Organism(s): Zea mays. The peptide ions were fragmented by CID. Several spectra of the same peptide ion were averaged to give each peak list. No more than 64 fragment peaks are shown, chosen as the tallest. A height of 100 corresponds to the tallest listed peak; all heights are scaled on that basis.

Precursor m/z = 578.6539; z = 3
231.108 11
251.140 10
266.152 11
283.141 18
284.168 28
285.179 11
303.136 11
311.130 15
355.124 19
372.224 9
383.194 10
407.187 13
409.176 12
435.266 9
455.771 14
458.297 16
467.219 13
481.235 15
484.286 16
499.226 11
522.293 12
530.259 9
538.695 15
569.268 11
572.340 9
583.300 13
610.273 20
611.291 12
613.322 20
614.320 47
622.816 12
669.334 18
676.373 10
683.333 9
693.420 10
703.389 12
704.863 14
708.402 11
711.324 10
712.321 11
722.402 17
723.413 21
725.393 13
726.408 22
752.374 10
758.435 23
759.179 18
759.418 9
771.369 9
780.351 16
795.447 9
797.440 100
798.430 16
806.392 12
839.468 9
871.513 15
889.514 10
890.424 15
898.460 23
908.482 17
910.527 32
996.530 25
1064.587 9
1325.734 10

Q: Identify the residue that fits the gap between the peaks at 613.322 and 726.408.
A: Taking the difference yields 113.086, in agreement with leucine or isoleucine (L/I), residue mass 113.084.

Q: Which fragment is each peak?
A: 284.17 is y2, 484.29 is y4, 613.32 is y5, 726.41 is y6, 797.44 is y7, 910.53 is y8, 455.77 is y8^2, 311.13 is b2, 481.24 is b4, 610.27 is b5, 711.32 is b6, 708.40 is y6-H2O, 703.39 is y13-H2O^2, 806.39 is b7-H2O, 283.14 is a2, 683.33 is a6, 467.22 is ESIH internal, 798.43 is y7 isotope

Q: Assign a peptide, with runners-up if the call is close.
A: FYVAETILAIESIHK
Probability: 99%
Other contenders: none found

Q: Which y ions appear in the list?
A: y2, y4, y5, y6, y7 and y8.

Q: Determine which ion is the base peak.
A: At m/z 797.440: y7, corresponding to the last 7 residues (AIESIHK), charge 1+.

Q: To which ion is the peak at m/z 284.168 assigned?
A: Assignment for m/z 284.168: y2, i.e. the last 2 residues (HK), charge 1+.

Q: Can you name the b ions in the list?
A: b2, b4, b5 and b6.